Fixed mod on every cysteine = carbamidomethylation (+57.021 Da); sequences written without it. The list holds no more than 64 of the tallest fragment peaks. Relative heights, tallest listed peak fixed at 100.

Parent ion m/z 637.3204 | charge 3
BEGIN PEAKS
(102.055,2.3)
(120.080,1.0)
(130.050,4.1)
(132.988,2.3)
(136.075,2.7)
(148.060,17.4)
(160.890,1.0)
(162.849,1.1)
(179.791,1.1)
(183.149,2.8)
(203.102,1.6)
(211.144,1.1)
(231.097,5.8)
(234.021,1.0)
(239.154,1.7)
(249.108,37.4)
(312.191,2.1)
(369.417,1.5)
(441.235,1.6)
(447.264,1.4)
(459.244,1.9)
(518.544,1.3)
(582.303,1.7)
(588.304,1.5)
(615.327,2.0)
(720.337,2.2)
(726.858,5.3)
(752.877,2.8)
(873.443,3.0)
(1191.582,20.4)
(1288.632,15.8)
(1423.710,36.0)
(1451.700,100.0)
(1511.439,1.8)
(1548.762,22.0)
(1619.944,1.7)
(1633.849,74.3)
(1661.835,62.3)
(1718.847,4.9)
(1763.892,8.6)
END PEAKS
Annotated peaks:
148.060 → y1
249.108 → y2
459.244 → y4
615.327 → b5
1191.582 → b9
1288.632 → b10
1451.700 → b11
1548.762 → b12
1661.835 → b13
130.050 → y1-H2O
231.097 → y2-H2O
441.235 → y4-H2O
239.154 → b2-NH3
120.080 → b2-NH3++
873.443 → b14-NH3++
1423.710 → a11
1633.849 → a13
183.149 → int PI-CO
211.144 → int PI
312.191 → int PIT
102.055 → E immonium
136.075 → Y immonium
Ranking:
* VRFPDRQYEPYPITE	near certain, 99%
Mods: none
Mass error: +1.2 ppm
Matched intensity: 91%
Backbone bonds with an ion: 7 of 14
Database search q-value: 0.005
Source protein: Secretogranin-1 (Chgb, P16014)
Residues: 497-511
Species: Mus musculus
Precursor neutral mass: 1908.939 Da
Order not shown by the fragments: V1-D5, R6-E9

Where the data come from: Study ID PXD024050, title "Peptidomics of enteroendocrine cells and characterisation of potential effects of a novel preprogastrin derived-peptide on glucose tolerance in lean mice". Species of origin: Mus musculus. Sample preparation did not include digestion with a protease. Instrument | Q Exactive.